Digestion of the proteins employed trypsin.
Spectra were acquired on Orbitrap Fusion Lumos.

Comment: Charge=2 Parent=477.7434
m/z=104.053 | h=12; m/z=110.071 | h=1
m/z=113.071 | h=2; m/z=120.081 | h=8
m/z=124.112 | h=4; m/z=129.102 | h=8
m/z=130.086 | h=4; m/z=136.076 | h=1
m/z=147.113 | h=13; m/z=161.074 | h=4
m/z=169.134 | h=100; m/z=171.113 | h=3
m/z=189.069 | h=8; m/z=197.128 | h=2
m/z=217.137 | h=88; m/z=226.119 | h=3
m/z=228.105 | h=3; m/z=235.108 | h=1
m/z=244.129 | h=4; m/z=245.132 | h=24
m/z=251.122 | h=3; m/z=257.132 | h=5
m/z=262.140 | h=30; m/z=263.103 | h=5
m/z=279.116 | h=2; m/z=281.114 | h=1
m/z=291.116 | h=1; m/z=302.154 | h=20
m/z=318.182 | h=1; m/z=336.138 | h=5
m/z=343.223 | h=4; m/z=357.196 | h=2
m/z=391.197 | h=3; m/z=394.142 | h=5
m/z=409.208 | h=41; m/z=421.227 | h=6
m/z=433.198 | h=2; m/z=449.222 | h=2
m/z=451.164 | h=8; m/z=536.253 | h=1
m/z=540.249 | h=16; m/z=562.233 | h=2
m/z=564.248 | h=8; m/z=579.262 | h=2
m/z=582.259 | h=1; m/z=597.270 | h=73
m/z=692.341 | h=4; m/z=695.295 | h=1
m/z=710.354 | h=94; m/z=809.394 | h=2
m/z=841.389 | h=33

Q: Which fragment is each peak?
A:
ion	m/z
Imm-M	104.05
Imm-F	120.08
y(1)-H2O	129.10
y(1)-NH3	130.09
y(1)	147.11
int GM-CO	161.07
int IG	171.11
int GM	189.07
a(2)	217.14
int FD-CO	235.11
y(2)-H2O	244.13
b(2)	245.13
int MF-CO	251.12
y(2)	262.14
int FD	263.10
int MF	279.12
int MIG	302.15
int GMF	336.14
y(3)-H2O	391.20
int MFD	394.14
y(3)	409.21
int IGMF	449.22
int GMFD	451.16
y(4)	540.25
y(5)-H2O	579.26
y(5)	597.27
y(6)-H2O	692.34
y(6)	710.35
y(7)	841.39

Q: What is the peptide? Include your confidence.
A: LMIGMFDK
Probability correct: 99%

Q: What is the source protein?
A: EF-hand domain-containing protein (g.33673, A0A1B6F164, Cuerna arida), residues 46 to 53 (shared; other genes: 1).